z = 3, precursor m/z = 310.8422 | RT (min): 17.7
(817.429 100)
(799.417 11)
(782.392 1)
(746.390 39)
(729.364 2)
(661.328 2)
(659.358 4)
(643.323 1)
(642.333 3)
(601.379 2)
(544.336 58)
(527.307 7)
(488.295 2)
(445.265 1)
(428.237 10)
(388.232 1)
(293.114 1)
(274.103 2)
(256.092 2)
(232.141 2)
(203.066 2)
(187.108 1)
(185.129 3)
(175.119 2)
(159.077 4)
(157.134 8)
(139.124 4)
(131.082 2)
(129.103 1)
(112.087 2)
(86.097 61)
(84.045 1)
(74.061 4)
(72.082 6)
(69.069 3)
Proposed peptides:
  IASDVGRGR 99%
PTMs: none
Molecular formula: C37H67N15O13
Error: +0.5 ppm
Explained intensity: 93%
Bonds covered: 7 of 8
Precursor neutral mass: 929.505 Da
Order not fixed by the main ion series: G6-R7
Marked peaks:
y1	175.119
y2	232.141
y4	445.265
y5	544.336
y6	659.358
y7	746.390
y8	817.429
b2	185.129
y4-NH3	428.237
y5-NH3	527.307
y6-NH3	642.333
y7-NH3	729.364
y8-H2O	799.417
a2	157.134
int(AS-CO)	131.082
int(AS)	159.077
int(SD)	203.066
int(ASD-H2O)	256.092
int(ASD)	274.103
immonium V	72.082
immonium L/I	86.097
immonium R-NH3	112.087

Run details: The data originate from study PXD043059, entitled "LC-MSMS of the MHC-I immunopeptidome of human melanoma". This sample is of Homo sapiens origin. The sample: extract: MHC class I immunoprecipitated peptides. Enzyme field: none; sample not digested. Acquisition was done on orbitrap.